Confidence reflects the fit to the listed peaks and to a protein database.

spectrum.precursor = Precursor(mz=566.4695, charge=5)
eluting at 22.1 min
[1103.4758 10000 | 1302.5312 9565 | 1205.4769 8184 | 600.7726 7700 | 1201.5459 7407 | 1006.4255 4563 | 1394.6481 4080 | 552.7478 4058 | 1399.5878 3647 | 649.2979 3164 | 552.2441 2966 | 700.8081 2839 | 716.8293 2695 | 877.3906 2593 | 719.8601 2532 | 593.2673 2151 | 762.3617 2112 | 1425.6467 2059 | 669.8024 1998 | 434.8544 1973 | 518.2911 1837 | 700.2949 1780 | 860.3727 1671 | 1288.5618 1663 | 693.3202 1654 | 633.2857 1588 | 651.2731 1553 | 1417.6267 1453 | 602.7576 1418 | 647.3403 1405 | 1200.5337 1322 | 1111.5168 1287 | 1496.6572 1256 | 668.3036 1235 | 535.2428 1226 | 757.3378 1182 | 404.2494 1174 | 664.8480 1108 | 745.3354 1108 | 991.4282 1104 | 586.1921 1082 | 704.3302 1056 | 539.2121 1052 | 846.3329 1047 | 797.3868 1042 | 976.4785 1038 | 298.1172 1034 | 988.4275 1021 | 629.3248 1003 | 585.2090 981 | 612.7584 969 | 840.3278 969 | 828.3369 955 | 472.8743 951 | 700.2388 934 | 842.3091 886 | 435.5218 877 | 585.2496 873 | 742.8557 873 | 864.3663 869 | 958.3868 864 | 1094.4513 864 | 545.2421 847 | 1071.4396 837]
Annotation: y(3) +KEK 404.2494, y(4) +N 518.2911, y(5) +E 647.3403, y(6) +D 762.3617, y(7) +D 877.3906, y(8) +E 1006.4255, y(9) +P 1103.4758, y(9)^2 552.2441, y(10) +P 1200.5337, y(10)^2 600.7726, y(11)^2 +P 649.2979, y(12) +P 1394.6481, y(5)-18 629.3248, y(6)-17 745.3354, y(7)-17 860.3727, y(8)-18 988.4275, b(11)-17 1417.6267, int PPPPED 633.2857, int PEDDEN 700.2388, y(9)^2 isotope 552.7478
Best candidate: VIQWC(+71.04)THHKDDPPPPEDDENKEK (0.90)
Chemical formula: C122H182N34O42S; Theoretical neutral mass: 2827.2872 Da; Matched intensity: 41%; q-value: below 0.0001; Protein: S-phase kinase-associated protein 1 (SKP1, P63208); Precursor neutral mass: 2827.311 Da; Stretches of unproven order: V1-D11, K21-K23

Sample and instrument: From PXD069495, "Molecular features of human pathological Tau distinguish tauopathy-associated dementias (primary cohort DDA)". Origin (species): Homo sapiens. Conditions of this sample: material: cerebral cortex; clinical group: chronic traumatic encephalopathy; extract: sarkosyl-insoluble fraction. Digestion: trypsin. The mass spectrometer was timsTOF Pro.